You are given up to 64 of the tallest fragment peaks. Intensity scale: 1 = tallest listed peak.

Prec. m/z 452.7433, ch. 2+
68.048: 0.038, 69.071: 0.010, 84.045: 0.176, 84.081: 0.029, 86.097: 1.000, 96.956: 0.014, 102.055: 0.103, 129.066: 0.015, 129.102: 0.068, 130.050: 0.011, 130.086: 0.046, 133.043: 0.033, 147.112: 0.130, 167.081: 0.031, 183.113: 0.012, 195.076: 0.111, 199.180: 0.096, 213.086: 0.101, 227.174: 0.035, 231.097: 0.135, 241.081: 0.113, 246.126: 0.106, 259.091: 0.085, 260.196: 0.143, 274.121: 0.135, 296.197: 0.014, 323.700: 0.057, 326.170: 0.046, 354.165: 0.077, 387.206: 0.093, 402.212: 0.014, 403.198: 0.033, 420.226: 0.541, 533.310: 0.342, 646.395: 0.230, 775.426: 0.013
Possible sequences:
1) EELLC(+57.02)LK | 50%
2) EELIC(+57.02)LK | 50%
I/L variants: identical fragment masses.
Neutral mass: 903.472 Da
Fragment annotation for the first candidate:
mz,ion
86.10,Imm-L/I
420.23,y3+
533.31,y4+
646.40,y5+
84.05,Imm-E-H2O
260.20,y2+
231.10,a2+
274.12,internal LC(+57.02)
147.11,y1+
241.08,b2-H2O+
246.13,internal LC(+57.02)-CO
102.06,a1+
199.18,internal LL-CO
387.21,internal LLC(+57.02)
259.09,b2+
354.17,b3-H2O+
129.10,y1-H2O+
323.70,y5++
130.09,y1-NH3+
227.17,internal LL
133.04,Imm-C(cam)
403.20,y3-NH3+
84.08,Imm-K-NH3

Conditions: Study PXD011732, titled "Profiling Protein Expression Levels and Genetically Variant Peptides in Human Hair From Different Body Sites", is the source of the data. The sample comes from Homo sapiens. Protease for the digest: trypsin. Measured on Q Exactive (HCD).